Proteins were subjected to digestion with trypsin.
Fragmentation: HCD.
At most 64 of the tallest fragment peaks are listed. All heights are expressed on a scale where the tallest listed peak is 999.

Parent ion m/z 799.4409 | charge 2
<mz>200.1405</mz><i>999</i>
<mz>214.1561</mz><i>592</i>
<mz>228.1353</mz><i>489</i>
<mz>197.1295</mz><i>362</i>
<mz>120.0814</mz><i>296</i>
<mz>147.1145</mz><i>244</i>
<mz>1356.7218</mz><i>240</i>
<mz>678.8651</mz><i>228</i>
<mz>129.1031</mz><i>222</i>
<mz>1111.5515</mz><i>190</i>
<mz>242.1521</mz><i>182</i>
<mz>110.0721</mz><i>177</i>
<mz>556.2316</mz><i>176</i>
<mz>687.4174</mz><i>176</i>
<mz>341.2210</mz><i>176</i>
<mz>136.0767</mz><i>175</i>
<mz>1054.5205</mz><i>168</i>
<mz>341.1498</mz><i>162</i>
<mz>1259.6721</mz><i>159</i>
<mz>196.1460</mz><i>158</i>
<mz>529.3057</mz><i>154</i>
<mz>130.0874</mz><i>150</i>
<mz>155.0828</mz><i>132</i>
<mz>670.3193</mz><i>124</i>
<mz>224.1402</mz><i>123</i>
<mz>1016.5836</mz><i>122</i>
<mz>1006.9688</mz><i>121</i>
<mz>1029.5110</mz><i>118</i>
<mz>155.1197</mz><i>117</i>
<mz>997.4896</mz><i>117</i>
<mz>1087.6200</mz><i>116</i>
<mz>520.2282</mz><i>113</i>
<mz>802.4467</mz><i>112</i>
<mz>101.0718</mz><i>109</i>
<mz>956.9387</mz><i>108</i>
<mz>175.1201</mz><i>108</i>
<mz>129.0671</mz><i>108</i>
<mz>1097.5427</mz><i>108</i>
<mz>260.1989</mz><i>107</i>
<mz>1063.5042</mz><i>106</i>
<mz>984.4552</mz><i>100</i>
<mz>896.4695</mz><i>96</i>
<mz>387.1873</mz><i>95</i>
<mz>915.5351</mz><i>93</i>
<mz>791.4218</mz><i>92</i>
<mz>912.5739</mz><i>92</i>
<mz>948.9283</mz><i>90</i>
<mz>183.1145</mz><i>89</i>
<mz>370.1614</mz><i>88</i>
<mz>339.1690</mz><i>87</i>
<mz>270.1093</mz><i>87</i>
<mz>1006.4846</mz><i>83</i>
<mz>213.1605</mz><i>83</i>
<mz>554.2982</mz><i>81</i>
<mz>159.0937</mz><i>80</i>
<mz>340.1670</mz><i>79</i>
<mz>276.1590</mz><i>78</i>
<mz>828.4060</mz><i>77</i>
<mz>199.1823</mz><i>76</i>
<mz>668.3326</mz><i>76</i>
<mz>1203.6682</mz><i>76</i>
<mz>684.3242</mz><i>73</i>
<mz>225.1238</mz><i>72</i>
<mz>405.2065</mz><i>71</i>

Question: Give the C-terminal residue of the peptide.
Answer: Lysine, K.

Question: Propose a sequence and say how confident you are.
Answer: {"QLPGN(+0.98)ATLDWQLIK": "high, 98%"}

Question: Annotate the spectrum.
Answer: a1 101.07; y1-H2O 129.10; y1-NH3 130.09; y1 147.11; imm W 159.09; a2 214.16; b2-H2O 224.14; b2-NH3 225.12; b2 242.15; y2 260.20; internal PGN(+0.98) 270.11; internal PGN(+0.98)A 341.15; y12^2 678.87; y5 687.42; y6 802.45; y7 915.54; y8 1016.58; y9 1087.62; b10 1097.54; y11 1259.67; y12 1356.72